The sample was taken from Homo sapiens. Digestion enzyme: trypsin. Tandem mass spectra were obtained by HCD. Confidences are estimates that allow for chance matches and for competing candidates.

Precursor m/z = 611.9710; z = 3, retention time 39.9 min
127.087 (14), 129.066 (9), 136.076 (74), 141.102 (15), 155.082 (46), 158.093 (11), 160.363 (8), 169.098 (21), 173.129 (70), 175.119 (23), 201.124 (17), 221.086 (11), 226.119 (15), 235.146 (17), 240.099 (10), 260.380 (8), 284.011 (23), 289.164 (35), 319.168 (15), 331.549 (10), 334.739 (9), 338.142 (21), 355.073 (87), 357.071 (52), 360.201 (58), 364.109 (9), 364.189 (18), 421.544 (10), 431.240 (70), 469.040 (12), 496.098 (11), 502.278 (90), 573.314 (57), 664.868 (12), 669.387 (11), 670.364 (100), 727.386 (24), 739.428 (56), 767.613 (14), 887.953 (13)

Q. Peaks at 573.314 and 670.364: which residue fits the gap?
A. gap=97.050; residue=proline (P); residue mass=97.053

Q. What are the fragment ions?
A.
175.119 → y1 +R
289.164 → y3 +GG
360.201 → y4 +A
431.240 → y5 +A
502.278 → y6 +A
573.314 → y7 +A
670.364 → y8 +P
727.386 → y9 +G
201.124 → b2 +SL
364.189 → b3 +Y
158.093 → y1-NH3
173.129 → a2
127.087 → internal GP-CO
129.066 → internal AG
141.102 → internal PA-CO
155.082 → internal GP
169.098 → internal PA
226.119 → internal GPA
136.076 → Imm-Y

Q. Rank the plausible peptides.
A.
1) SLYVNMTSGPGGPAAAAGGR, confident, 99%

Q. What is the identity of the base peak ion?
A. m/z: 670.364 | Ion: y8 | Description: the last 8 residues (PAAAAGGR), charge 1+

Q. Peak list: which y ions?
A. y1, y3, y4, y5, y6, y7, y8 and y9.

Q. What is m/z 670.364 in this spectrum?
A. m/z 670.364 is y8: the last 8 residues (PAAAAGGR), charge 1+.

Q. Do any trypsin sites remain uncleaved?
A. Zero.